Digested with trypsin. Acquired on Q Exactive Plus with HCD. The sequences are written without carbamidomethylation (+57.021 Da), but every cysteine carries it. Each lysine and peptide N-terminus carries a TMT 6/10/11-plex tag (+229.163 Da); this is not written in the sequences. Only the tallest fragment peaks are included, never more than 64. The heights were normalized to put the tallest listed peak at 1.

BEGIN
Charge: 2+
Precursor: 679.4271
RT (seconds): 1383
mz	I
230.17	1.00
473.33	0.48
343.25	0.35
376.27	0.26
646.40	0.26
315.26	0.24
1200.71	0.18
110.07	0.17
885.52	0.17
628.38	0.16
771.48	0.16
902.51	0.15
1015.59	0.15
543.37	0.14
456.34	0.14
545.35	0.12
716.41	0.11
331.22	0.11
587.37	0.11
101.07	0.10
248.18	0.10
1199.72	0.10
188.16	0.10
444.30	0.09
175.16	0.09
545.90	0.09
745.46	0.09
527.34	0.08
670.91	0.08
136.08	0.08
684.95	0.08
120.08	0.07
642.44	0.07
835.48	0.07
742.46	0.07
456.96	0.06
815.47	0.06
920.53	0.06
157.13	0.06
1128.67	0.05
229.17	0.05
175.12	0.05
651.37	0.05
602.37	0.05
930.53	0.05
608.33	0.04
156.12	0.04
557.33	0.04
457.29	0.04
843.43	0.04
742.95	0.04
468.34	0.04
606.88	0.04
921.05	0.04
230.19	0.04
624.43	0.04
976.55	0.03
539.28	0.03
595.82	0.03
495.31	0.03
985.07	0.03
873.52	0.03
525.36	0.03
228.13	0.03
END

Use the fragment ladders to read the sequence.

Converting the precursor at m/z 679.4271 (2+) to neutral mass gives 1356.840 Da.

y ions in order from the C-terminus, measured from water plus a proton (19.018):
y1 376.27: +357.25 = K(+229.16)
y2 473.33: +97.06 = P
y3 587.37: +114.04 = N
y4 716.41: +129.04 = E
y6 902.51: +186.10 = possibly S + V (order not shown)
y7 1015.59: +113.08 = L/I
End of the y ladder to MH+: 342.26 = L/I with the terminal +229.16

Beginning at a proton (1.007), read the b ions from the N-terminus:
b1 343.25: +342.24 = L/I with the terminal +229.16
b2 456.34: +113.09 = L/I
b3 543.37: +87.03 = S
b4 642.44: +99.07 = V
b5 771.48: +129.04 = E
b6 885.52: +114.04 = N
Step from the final b ion to the whole peptide (MH+ - H2O): 454.32 = possibly K(+229.16) + P (order not shown)

ILSVENPK, calculated mass 1356.838 Da, is the peptide that was matched. Caveat: nothing in these steps tells L from I.

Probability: 99%
Labelled peaks: tag ion (230.17) | a1 (315.26) | b1 (343.25) | y1 (376.27) | b2 (456.34) | y2 (473.33) | b3-18 (525.36) | b3 (543.37) | y3 (587.37) | b4-18 (624.43) | b4 (642.44) | p-17^2 (670.91) | y4 (716.41) | b5 (771.48) | b6 (885.52) | y6 (902.51) | y7 (1015.59)